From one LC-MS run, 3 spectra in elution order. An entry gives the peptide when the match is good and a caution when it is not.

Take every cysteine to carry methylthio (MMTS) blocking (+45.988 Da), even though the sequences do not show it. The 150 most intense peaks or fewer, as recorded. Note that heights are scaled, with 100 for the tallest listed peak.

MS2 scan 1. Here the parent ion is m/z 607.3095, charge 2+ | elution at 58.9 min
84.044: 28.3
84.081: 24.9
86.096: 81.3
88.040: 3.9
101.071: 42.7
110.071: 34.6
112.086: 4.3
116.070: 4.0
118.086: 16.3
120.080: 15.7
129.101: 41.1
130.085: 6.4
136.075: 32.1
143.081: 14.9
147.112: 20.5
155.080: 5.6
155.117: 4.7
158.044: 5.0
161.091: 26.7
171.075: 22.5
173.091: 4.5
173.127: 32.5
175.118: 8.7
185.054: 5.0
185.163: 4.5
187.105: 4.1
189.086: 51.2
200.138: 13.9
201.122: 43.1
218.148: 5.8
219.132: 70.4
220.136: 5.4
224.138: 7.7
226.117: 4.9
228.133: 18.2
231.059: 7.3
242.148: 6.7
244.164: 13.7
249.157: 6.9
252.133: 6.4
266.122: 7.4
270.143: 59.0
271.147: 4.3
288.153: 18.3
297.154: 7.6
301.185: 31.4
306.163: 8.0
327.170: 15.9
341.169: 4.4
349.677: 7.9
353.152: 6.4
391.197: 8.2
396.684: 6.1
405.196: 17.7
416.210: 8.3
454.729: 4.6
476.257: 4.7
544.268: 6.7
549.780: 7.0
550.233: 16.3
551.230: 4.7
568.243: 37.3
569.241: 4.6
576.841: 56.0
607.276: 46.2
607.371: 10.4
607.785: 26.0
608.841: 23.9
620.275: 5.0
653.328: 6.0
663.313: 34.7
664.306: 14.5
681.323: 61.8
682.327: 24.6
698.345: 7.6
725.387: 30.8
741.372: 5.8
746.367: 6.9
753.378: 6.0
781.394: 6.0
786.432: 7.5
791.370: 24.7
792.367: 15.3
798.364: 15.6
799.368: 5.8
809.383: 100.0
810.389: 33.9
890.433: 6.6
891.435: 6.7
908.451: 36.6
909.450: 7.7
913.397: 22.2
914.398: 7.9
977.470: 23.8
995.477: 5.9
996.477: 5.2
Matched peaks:
84.04 → immonium Q-NH3
86.10 → immonium L/I
101.07 → a2
110.07 → immonium H
118.09 → y1
161.09 → int. ST-CO
171.08 → int. ST-H2O
187.11 → int. VS
189.09 → int. ST
200.14 → int. QV-CO
201.12 → y2-H2O
219.13 → y2
220.14 → y2 iso1
228.13 → int. QV
242.15 → int. LQ
266.12 → b3
288.15 → y3-H2O
306.16 → y3
341.17 → b7 2+
353.15 → b4
396.68 → b8-NH3 2+
405.20 → b8 2+
416.21 → int. SNTL
454.73 → b9 2+
550.23 → b6-H2O
568.24 → b6
569.24 → b6 iso1
653.33 → a7
663.31 → b7-H2O
664.31 → b7-NH3
681.32 → b7
682.33 → b7 iso1
781.39 → a8
791.37 → b8-H2O
792.37 → b8-H2O iso1
809.38 → b8
810.39 → b8 iso1
890.43 → b9-H2O
891.44 → b9-H2O iso1
908.45 → b9
909.45 → b9 iso1
977.47 → b10-H2O
995.48 → b10
996.48 → b10 iso1
First choice: AGHSNTLQVSTV
Confidence: firm
Other possibilities: none
Mods: none | Molecular formula: C50H84N16O19 | Theoretical neutral mass: 1212.6099 Da | Intensity explained: 58% | Protein match: Pyruvate kinase 1 (CDC19, P00549) | Location: 489-500 | Protein's organism: Saccharomyces cerevisiae | Specificity: one end was not made by the enzyme

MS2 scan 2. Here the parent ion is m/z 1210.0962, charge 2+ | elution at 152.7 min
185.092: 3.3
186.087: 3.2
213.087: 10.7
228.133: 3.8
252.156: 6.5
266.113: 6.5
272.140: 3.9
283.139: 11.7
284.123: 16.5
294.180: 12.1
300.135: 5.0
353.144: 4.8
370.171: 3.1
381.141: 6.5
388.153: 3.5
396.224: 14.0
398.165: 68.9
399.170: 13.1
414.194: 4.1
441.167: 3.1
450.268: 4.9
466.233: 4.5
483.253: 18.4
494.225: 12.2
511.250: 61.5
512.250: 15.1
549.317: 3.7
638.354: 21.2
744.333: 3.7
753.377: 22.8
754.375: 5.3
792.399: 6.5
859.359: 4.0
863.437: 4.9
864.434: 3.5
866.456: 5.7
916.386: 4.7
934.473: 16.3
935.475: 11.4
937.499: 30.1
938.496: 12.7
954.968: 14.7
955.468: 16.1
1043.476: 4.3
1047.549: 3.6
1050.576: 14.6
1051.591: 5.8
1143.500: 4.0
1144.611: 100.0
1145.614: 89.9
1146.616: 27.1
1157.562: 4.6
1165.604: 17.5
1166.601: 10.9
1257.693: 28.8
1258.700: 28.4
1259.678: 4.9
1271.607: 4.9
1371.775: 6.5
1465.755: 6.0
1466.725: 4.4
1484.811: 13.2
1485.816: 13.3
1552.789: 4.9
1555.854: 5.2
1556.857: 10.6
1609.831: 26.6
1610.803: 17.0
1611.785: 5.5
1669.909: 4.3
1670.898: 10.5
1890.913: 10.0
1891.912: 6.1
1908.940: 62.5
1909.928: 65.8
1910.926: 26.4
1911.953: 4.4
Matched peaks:
388.15 → b3-H2O
549.32 → y4
792.40 → y6
863.44 → y7
864.43 → y7 iso1
916.39 → b9-H2O
934.47 → y8
935.48 → y8 iso1
1047.55 → y9
1143.50 → b11-H2O
1144.61 → y10
1145.61 → y10 iso1
1146.62 → y10 iso2
1257.69 → y11
1258.70 → y11 iso1
1466.73 → b14-H2O
1484.81 → y13
1485.82 → y13 iso1
1555.85 → y14
1556.86 → y14 iso1
1669.91 → y15
1670.90 → y15 iso1
First choice: EFEAGSQNANLLPIAANEFNLR isolated at M+1
Confidence: fair
Other possibilities: EFEAGSQNAN[Deamidated]LLPIAANEFNLR - speculative

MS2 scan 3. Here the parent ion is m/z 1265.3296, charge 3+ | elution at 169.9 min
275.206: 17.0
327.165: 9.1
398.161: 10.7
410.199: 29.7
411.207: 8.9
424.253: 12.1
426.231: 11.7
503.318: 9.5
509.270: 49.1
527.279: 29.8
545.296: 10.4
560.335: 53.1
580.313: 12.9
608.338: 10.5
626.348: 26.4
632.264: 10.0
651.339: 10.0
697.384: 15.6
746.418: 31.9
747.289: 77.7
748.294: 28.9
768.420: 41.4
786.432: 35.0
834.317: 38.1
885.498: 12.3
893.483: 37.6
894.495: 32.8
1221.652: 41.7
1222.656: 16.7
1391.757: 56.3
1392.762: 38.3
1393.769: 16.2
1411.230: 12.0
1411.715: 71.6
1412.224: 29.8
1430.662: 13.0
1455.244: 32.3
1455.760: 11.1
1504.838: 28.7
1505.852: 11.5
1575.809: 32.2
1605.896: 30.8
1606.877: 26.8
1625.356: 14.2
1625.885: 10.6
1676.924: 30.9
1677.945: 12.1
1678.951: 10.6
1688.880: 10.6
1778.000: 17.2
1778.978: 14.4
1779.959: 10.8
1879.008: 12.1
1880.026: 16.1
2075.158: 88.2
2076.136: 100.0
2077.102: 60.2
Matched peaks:
275.21 → y2
327.17 → b4-H2O
503.32 → y4
527.28 → b6-H2O
545.30 → b6
560.34 → y5
626.35 → b7-H2O
697.38 → b8-H2O
746.42 → y6
768.42 → b9-H2O
786.43 → b9
885.50 → b10
893.48 → y7
1221.65 → y10
1222.66 → y10 iso1
1391.76 → y12
1392.76 → y12 iso1
1393.77 → y12 iso2
1411.23 → y27 2+
1504.84 → y13
1505.85 → y13 iso1
1605.90 → y14
1676.92 → y15
1778.00 → y16
1879.01 → y17
1880.03 → y17 iso1
2075.16 → y19
First choice: TGSVSIVAAVSPAGGDFSDPVTTATLGITQVFWGLDKK isolated at M+1
Confidence: good
Other possibilities: none
Mods: none | Molecular formula: C171H270N42O55 | Theoretical neutral mass: 3791.9622 Da | Intensity explained: 48% | Protein match: V-type proton ATPase catalytic subunit A (VMA1, P17255) | Location: 862-899 | Protein's organism: Saccharomyces cerevisiae

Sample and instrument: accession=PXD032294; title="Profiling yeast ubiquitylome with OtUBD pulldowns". Origin (species): Saccharomyces cerevisiae. Sample details: material: whole cell lysate, affinity pulldown eluate; medium: YPD; time: mid-exponential phase. Proteolysis: trypsin. Measurements were performed with Q Exactive as the instrument.